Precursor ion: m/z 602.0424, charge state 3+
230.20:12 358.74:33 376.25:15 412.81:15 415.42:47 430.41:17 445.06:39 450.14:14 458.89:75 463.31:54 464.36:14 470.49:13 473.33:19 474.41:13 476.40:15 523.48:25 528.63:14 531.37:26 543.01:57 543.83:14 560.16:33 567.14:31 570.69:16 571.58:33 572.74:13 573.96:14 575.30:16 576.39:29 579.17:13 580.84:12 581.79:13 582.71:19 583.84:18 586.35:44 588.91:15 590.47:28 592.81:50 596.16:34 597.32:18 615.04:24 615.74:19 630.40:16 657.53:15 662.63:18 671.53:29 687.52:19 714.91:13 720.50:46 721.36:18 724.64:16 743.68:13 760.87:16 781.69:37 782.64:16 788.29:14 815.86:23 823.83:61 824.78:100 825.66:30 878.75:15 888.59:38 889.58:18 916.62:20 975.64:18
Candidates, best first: {"(tmt)-K(tmt)ELSPAGSISK(tmt)": "99%"}
Modifications: a TMT 6/10/11-plex tag on the N-terminus, a TMT 6/10/11-plex tag on K1 and a TMT 6/10/11-plex tag on K11 | Chemical formula: C72[13C]12H145N16[15N]3O23 | Theoretical neutral mass: 1803.1074 Da | Matched intensity: 40% | Bond coverage: 8 of 10 | Organism: Homo sapiens | Neutral mass: 1803.105 Da
Interpreted peaks:
b2++ 358.74
y1 376.25
b3++ 415.42
y7++ 445.06
b4++ 458.89
y2 463.31
y2 M+1 464.36
b6++ 543.01
b7++ 571.58
y3 576.39
parent-H2O+++ 596.16
b8++ 615.04
b9++ 671.53
b10++ 714.91
y5 720.50
y5 M+1 721.36
y7 888.59
y7 M+1 889.58
b4 916.62
y8 975.64

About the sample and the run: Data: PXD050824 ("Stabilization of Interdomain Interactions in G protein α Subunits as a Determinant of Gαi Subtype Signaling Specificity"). The analysed material came from Homo sapiens. The proteins had been digested by trypsin. Run on Orbitrap Fusion, fragmented with CID. MS2 resolution: low (0.5 m/z tolerance).